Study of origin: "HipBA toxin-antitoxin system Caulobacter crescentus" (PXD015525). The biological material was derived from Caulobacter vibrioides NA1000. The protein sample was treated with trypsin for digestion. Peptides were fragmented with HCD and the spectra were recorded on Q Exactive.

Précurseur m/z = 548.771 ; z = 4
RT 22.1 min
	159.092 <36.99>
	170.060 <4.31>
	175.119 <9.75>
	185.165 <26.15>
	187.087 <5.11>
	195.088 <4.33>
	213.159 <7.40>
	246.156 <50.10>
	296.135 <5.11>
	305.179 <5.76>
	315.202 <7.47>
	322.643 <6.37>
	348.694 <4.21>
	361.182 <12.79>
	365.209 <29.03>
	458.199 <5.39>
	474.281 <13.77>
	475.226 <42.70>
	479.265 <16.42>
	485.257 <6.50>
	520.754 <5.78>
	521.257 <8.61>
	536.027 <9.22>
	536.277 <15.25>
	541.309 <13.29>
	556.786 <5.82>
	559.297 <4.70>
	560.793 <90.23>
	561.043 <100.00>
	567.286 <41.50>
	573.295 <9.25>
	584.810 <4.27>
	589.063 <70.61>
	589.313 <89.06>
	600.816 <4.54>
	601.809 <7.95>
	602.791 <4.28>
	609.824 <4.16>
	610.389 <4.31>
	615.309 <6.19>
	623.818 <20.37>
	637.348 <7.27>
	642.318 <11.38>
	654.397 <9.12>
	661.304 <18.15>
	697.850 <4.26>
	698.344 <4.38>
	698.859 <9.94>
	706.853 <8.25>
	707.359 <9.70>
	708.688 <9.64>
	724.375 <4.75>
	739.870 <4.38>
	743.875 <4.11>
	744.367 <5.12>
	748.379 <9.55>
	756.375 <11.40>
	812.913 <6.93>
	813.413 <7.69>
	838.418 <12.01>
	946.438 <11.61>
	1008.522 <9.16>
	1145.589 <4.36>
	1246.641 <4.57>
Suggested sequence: GRLFYSNLGHTPSTWNDAR
Assignment confidence: 99%
Formula: C97H142N30O29 | Monoisotopic mass: 2191.0559 Da | Intensity explained: 31% | Cleavages seen: 12 of 18 | Species: Caulobacter vibrioides | Residues whose order the peaks leave open: G1-F4, L8-G9, P12-T14
Peak annotations:
mz,ion
175.12,y1
246.16,y2
361.18,y3
475.23,y4
661.30,y5
946.44,y8
474.28,b4
637.35,b5
724.38,b6
838.42,b7
1008.52,b9
1145.59,b10
573.30,b10(2+)
1246.64,b11
623.82,b11(2+)
458.20,y4-NH3
322.64,y5-NH3(2+)
615.31,b11-NH3(2+)
706.85,b13-H2O(2+)
296.14,GHT internal
159.09,W immonium
707.36,b13-H2O(2+) 13C